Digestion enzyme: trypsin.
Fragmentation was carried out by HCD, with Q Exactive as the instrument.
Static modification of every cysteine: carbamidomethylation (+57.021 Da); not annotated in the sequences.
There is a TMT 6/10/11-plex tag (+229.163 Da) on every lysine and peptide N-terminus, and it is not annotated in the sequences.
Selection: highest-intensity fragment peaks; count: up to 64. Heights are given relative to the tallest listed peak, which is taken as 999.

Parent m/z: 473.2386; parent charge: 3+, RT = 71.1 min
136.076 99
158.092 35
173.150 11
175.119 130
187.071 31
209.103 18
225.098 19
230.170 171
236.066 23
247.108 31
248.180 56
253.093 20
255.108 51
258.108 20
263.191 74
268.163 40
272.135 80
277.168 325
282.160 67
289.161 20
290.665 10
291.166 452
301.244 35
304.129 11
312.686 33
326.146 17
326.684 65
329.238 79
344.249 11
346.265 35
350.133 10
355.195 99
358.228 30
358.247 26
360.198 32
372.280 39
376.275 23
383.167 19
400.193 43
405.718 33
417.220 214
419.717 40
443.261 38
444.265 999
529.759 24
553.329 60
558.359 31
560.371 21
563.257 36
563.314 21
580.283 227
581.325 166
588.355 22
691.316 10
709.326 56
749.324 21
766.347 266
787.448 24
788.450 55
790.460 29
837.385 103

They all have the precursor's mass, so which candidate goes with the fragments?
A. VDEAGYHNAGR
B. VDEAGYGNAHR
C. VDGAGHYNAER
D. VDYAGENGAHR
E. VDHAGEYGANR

Candidate E.

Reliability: 0.99
Fragment matches: immonium Y 136.076, y1-NH3 158.092, y1 175.119, internal GE 187.071, internal HA 209.103, internal DH-CO 225.098, whole tag 230.170, internal DH 253.093, internal AGE 258.108, y2-NH3 272.135, b3-H2O(2+) 282.160, y2 289.161, b3(2+) 291.166, a1 301.244, b4(2+) 326.684, b1 329.238, internal GEY 350.133, b5(2+) 355.195, y3 360.198, y4-NH3 400.193, y4 417.220, b6(2+) 419.717, b2 444.265, b8(2+) 529.759, a3 553.329, y5-NH3 563.257, b3-H2O 563.314, y5 580.283, b3 581.325, y6-H2O 691.316, y6 709.326, y7-NH3 749.324, y7 766.347, y8 837.385